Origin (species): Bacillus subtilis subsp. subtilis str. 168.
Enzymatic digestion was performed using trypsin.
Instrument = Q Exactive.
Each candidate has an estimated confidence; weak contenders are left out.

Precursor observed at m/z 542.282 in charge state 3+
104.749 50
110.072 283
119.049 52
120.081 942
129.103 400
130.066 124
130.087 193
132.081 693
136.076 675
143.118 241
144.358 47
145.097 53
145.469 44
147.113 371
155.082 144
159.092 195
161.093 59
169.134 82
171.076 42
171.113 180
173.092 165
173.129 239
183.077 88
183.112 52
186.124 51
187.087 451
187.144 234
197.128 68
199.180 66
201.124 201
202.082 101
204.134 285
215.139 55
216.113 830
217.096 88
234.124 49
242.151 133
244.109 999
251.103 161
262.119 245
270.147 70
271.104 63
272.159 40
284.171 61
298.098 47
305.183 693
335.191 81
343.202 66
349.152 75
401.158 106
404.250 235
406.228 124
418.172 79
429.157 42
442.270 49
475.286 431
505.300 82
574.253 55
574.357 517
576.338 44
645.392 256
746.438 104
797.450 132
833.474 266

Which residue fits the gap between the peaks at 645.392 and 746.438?
Peak-to-peak difference 101.046; matches threonine (T), residue mass 101.048.

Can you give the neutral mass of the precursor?
The neutral mass is 1623.824 Da, from (m/z − 1.00728) × 3.

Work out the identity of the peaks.
120.081 is immonium F | 129.103 is y1-H2O | 130.087 is y1-NH3 | 143.118 is internal-AV-CO | 145.097 is internal-TA-CO | 147.113 is y1 | 155.082 is internal-TA-H2O | 159.092 is immonium W | 171.113 is internal-AV | 173.092 is internal-TA | 173.129 is internal-SL-CO | 183.112 is internal-SL-H2O | 186.124 is y2-H2O | 201.124 is internal-SL | 202.082 is internal-NS | 204.134 is y2 | 216.113 is a2 | 234.124 is internal-FN-CO | 242.151 is internal-AVA | 244.109 is b2 | 262.119 is internal-FN | 272.159 is internal-TAV | 305.183 is y3 | 349.152 is internal-FNS | 404.250 is y4 | 475.286 is y5 | 574.357 is y6 | 645.392 is y7 | 746.438 is y8 | 833.474 is y9

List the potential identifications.
GWFNSSLSTAVAVTGK (near certain, 99%)

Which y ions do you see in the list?
y1, y2, y3, y4, y5, y6, y7, y8 and y9.

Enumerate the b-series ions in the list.
b2.